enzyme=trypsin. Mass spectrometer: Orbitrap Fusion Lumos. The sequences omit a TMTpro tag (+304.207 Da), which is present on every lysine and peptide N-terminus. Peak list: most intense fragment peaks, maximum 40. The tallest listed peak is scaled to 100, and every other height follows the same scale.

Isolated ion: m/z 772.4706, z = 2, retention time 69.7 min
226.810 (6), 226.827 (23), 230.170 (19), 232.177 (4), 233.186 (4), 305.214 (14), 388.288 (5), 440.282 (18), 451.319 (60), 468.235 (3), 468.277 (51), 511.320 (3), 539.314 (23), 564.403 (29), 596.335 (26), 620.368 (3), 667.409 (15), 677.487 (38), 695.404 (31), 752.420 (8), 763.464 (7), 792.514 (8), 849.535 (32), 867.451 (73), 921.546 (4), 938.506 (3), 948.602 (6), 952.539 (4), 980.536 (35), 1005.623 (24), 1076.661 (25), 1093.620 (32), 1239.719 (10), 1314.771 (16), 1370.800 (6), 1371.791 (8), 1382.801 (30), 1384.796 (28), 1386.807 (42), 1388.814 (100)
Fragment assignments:
451.319 → y1
564.403 → y2
677.487 → y3
792.514 → y4
849.535 → y5
948.602 → y6
1005.623 → y7
1076.661 → y8
468.277 → b1
539.314 → b2
596.335 → b3
695.404 → b4
752.420 → b5
867.451 → b6
980.536 → b7
1093.620 → b8
440.282 → a1
511.320 → a2
667.409 → a4
952.539 → a7
763.464 → parent-18^2+
305.214 → intact tag
Peptide call: YAGVGDIIK (confident, 99%)
Chemical formula: C59[13C]14H120N12[15N]4O19
Calculated monoisotopic mass: 1542.9267 Da
Explained intensity: 64%
Bond coverage: 8 of 8
Precursor neutral mass: 1542.927 Da